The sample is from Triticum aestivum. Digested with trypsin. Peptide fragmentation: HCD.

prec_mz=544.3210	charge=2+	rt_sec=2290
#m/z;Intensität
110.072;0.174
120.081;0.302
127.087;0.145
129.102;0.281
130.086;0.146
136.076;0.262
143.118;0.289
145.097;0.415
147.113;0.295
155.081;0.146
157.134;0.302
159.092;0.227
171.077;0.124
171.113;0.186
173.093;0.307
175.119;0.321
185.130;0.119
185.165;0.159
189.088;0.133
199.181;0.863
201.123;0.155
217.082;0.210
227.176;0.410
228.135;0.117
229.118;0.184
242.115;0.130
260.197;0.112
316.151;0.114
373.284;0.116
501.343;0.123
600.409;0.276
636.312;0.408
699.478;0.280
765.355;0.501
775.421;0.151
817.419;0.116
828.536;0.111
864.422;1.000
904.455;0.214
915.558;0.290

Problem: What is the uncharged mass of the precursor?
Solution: Result 1086.627 Da; calc: (m/z − 1.00728) × 2.

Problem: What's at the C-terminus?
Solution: Lysine (K)

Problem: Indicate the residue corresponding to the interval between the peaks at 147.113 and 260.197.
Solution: Between the peaks lies a gap of 113.084, matching leucine or isoleucine (L/I), for which the residue mass is 113.084.

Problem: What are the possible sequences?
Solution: ATSEVVQLLK (prob. 99%)

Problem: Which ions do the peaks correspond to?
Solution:
147.11: y1
260.20: y2
373.28: y3
501.34: y4
600.41: y5
699.48: y6
915.56: y8
173.09: b2
129.10: y1-18
130.09: y1-17
155.08: b2-18
242.12: b3-18
145.10: a2
316.15: int. SEV

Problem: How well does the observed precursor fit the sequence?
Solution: The deviation from the calculated m/z of 544.3215 is -0.9 ppm.